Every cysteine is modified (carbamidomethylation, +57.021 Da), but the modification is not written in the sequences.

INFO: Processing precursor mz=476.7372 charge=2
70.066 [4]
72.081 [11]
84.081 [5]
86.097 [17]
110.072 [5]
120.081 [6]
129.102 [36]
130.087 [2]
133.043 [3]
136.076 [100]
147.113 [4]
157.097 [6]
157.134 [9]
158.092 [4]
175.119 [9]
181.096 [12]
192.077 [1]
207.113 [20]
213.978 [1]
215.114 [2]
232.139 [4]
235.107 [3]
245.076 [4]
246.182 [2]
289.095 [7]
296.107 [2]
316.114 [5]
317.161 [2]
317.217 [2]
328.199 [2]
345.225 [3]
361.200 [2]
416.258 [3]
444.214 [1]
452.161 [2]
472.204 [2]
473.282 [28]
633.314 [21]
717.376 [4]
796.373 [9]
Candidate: GVYCGAIGR (prob. 0.99)
Monoisotopic mass: 951.4596 Da | Precursor error: +0.2 ppm | Intensity explained: 73% | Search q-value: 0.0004 | Protein: Probable branched-chain-amino-acid aminotransferase (HYPDE_38178, N0BAM0) | Residues: 348-356 | Precursor neutral mass: 951.460 Da | Residues whose order the peaks leave open: G1-V2
Ions assigned: 175.119 is y_1 | 232.139 is y_2 | 345.225 is y_3 | 416.258 is y_4 | 473.282 is y_5 | 633.314 is y_6 | 317.161 is y_6^2 | 796.373 is y_7 | 157.097 is b_2 | 158.092 is y_1-NH3 | 215.114 is y_2-NH3 | 328.199 is y_3-NH3 | 129.102 is a_2 | 289.095 is internal CGA | 452.161 is internal YCGA | 72.081 is imm(V) | 86.097 is imm(L/I) | 133.043 is imm(C(cam)) | 136.076 is imm(Y)

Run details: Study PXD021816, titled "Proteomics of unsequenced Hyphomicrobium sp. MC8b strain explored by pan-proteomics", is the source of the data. Sample species: Hyphomicrobium sp. MC8b. Sample details: strain: MC8b; material: cells; medium: mineral minimal medium; time: exponential phase; genome: PRJEB40967. Digestion enzyme: trypsin. The instrument in this experiment was Q Exactive HF.